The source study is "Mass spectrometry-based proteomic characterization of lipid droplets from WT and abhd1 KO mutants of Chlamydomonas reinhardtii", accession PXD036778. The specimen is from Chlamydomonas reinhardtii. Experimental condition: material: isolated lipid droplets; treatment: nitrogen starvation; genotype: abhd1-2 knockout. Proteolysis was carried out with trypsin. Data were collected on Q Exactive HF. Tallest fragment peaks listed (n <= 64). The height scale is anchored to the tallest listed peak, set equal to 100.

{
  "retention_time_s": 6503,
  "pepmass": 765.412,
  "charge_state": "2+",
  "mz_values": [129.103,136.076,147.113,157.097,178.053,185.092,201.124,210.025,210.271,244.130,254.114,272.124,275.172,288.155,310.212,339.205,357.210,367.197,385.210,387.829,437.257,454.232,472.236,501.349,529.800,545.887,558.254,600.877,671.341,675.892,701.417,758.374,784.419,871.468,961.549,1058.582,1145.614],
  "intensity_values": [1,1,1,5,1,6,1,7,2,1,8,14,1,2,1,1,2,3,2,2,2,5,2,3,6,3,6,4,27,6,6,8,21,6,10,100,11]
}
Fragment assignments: 147.113 = y(1) +K; 275.172 = y(2) +Q; 501.349 = y(4) +LI; 701.417 = y(6) +AE; 961.549 = y(8) +PY; 1058.582 = y(9) +P; 529.800 = y(9)++; 1145.614 = y(10) +S; 185.092 = b(2) +[Delta:H(2)C(2)]-SA; 272.124 = b(3) +S; 385.210 = b(4) +L; 472.236 = b(5) +S; 129.103 = y(1)-H2O; 254.114 = b(3)-H2O; 367.197 = b(4)-H2O; 454.232 = b(5)-H2O; 157.097 = a(2); 244.130 = a(3); 201.124 = SL internal; 288.155 = SLS internal; 558.254 = PPYAE internal; 671.341 = PPYAEL internal; 136.076 = imm. Y
Putative peptide: [Delta:H(2)C(2)]-SASLSPPYAELIQK - 85%
Modified residues: an acetaldehyde adduct on the N-terminus
Calculated mass: 1528.8137 Da
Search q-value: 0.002
Organism: Chlamydomonas reinhardtii
Observed mass: 1528.809 Da